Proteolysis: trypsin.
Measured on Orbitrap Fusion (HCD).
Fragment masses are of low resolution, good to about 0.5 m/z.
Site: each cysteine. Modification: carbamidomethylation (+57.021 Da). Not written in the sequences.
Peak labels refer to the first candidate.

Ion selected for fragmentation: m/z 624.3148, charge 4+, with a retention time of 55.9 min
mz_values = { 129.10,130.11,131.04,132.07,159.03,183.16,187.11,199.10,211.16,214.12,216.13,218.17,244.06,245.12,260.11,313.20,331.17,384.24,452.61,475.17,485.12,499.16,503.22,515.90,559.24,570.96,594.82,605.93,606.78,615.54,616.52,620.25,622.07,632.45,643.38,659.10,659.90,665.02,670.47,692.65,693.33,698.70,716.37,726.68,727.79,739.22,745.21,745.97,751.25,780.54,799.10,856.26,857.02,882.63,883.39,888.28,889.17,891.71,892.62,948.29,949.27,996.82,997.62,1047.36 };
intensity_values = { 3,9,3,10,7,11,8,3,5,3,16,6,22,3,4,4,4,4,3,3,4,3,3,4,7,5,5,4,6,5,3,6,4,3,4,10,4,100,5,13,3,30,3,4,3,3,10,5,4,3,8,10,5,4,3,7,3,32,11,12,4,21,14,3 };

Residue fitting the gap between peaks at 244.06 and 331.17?
The match is serine (S): gap 87.11, residue mass 87.03.

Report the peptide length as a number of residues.
24 residues.

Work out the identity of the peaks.
129.10 y1-18, 130.11 y1-17, 159.03 imm(W), 216.13 a2, 218.17 y2, 244.06 b2, 331.17 b3, 384.24 b4-18, 503.22 b5, 606.78 b13^2, 643.38 y6, 665.02 y19^3, 670.47 y12^2, 698.70 y20^3, 745.21 y22-18^3, 799.10 y15^2, 856.26 y16^2, 891.71 y17^2, 948.29 y18^2, 996.82 y19^2

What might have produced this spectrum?
GWSATPIANGSLGHDIHHPRGDAK (99%)

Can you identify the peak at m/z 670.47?
The peak at m/z 670.47 is the ion y12^2, which here means the last 12 residues (GHDIHHPRGDAK), charge 2+.

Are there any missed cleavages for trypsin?
It contains 1, located after R20.